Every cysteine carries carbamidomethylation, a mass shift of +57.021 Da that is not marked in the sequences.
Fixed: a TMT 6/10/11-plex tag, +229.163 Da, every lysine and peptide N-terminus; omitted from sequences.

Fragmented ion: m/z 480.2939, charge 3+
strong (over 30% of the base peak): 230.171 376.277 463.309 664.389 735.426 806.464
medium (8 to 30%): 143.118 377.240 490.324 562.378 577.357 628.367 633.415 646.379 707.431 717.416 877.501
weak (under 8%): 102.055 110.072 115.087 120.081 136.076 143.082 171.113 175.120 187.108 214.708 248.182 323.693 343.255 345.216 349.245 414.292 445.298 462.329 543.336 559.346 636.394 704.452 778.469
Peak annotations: 463.309 [y2]; 735.426 [b5]; 664.389 [b4]; 230.171 [whole tag]; 806.464 [b6]; 376.277 [y1]; 646.379 [b4-H2O]; 562.378 [y3]; 377.240 [b1]; 717.416 [b5-H2O]; 577.357 [b3]; 143.118 [internal AV-CO]; 490.324 [b2]; 707.431 [a5]; 877.501 [b7]; 633.415 [y4]; 120.081 [immonium F]; 559.346 [b3-H2O]; 636.394 [a4]; 778.469 [a6]; 349.245 [a1]; 143.082 [internal AA]; 115.087 [internal AA-CO]; 704.452 [y5]; 171.113 [internal AV]; 445.298 [y2-H2O]; 462.329 [a2]; 187.108 [internal VS]
Proposed peptide: FLSSAAAVSK
Chance of being right: 99%
Elemental formula: C60[13C]8H113N13[15N]2O18; Precursor mass error: +0.1 ppm; Source protein: Multifunctional protein CAD (CAD, P27708); Residues: 1110-1119; Species: Homo sapiens; Measured neutral mass: 1437.860 Da; Residues the ladder does not order: none

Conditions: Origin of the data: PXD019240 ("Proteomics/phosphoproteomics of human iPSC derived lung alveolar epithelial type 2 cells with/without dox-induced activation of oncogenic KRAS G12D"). Organism of origin: Homo sapiens. Recorded for this sample: strain: iPSC line with NKX2-1 GFP and SFTPC tdTomato reporters; material: iPSC-derived alveolar epithelial type 2 cells; genotype: doxycycline-inducible KRAS G12D in AAVS1; extract: whole proteome; tmt mix: doxycycline vs vehicle. Enzymatic digestion was performed using trypsin. Instrument used: Q Exactive HF-X. The peak lists were processed by MaxQuant, which moves fragments of known charge to their 1+ m/z.